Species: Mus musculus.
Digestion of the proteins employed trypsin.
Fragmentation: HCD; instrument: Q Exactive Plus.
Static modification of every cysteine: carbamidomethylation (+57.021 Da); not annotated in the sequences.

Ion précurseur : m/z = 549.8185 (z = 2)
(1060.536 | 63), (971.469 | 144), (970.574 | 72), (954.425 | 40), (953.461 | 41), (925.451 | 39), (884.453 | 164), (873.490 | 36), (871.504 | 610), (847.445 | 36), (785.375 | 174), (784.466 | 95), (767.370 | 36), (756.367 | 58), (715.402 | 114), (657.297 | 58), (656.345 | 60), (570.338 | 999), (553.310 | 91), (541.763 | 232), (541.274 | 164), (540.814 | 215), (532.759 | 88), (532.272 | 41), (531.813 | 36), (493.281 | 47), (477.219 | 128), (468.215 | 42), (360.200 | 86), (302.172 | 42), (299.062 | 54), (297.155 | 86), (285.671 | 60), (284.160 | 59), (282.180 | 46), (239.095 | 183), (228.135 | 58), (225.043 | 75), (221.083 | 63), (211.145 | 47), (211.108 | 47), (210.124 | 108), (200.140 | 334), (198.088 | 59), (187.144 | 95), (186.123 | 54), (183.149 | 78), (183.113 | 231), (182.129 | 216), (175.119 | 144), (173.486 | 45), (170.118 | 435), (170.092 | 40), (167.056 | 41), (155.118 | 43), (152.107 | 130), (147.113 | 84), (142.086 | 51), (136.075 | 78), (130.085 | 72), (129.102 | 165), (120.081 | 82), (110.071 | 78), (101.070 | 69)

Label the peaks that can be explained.
570.338 -> y5, 871.504 -> y7, 200.140 -> a2, 540.814 -> p-H2O^2+, 175.119 -> y1, 210.124 -> b2-H2O, 784.466 -> y6, 553.310 -> y5-NH3, 360.200 -> y3, 297.155 -> b3-H2O, 183.149 -> internal-PL-CO, 970.574 -> y8, 101.070 -> a1, 285.671 -> y5^2+, 284.160 -> internal-SK(+86.04)-H2O, 228.135 -> b2, 211.108 -> b2-NH3, 211.145 -> internal-PL, 282.180 -> internal-PLA, 302.172 -> internal-SK(+86.04)

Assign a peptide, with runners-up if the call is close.
QVSK(+86.04)PLANR
Posterior probability: 0.90

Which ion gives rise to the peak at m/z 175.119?
The ion at m/z 175.119 is y1, corresponding to the last residue (R), charge 1+.